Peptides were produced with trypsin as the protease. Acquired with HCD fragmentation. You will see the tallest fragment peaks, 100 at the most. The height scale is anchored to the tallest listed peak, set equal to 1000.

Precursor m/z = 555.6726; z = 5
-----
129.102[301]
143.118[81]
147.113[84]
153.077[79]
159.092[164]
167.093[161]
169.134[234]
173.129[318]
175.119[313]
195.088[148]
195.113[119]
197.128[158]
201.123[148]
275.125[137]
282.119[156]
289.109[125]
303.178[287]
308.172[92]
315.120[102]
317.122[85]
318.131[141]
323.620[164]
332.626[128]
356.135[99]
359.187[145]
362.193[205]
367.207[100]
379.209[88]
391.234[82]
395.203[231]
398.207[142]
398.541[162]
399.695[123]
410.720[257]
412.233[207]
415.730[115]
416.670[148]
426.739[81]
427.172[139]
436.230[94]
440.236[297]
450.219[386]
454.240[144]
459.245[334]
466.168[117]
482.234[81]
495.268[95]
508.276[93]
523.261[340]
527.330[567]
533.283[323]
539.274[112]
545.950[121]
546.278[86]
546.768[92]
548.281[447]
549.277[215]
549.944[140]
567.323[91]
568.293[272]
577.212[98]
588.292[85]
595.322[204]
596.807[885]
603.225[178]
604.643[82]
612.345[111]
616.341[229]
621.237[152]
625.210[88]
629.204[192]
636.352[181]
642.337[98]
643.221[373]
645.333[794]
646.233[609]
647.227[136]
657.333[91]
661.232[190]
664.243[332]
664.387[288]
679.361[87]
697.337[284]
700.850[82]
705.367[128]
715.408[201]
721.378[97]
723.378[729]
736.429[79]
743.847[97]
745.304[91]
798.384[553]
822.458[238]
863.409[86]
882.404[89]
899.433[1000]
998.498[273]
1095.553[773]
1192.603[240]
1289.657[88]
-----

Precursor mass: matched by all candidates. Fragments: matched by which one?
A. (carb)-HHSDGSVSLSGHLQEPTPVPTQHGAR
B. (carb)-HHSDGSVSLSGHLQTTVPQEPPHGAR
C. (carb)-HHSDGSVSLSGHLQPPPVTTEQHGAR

Answer: C, (carb)-HHSDGSVSLSGHLQPPPVTTEQHGAR. b and y ions matched to peaks: 13 for A, 12 for B and 24 for C.

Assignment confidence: 99%
Labelled peaks: 153.08 is a1; 167.09 is internal GH-CO; 169.13 is internal PV-CO; 173.13 is internal SL-CO; 175.12 is y1; 195.09 is internal GH; 195.11 is internal PP; 197.13 is internal PV; 201.12 is internal SL; 282.12 is internal SGH; 289.11 is b5++; 303.18 is y3; 308.17 is internal GHL; 318.13 is b2; 323.62 is b6-H2O++; 332.63 is b6++; 379.21 is internal HLQ; 391.23 is internal PPPV; 395.20 is internal LSGH; 398.21 is y11+++; 398.54 is y11+++ isotope; 399.70 is y7++; 416.67 is b8-H2O++; 436.23 is internal GHLQ; 440.24 is y4; 450.22 is y8++; 539.27 is y10-H2O++; 548.28 is y10++; 568.29 is y5; 577.21 is b5; 588.29 is y11-NH3++; 596.81 is y11++; 604.64 is y17+++; 642.34 is y18+++; 645.33 is y12++; 646.23 is b6-H2O; 664.24 is b6; 697.34 is y6; 700.85 is y13-NH3++; 745.30 is b7-H2O; 798.38 is y7; 882.40 is y8-NH3; 899.43 is y8; 998.50 is y9; 1095.55 is y10; 1192.60 is y11; 1289.66 is y12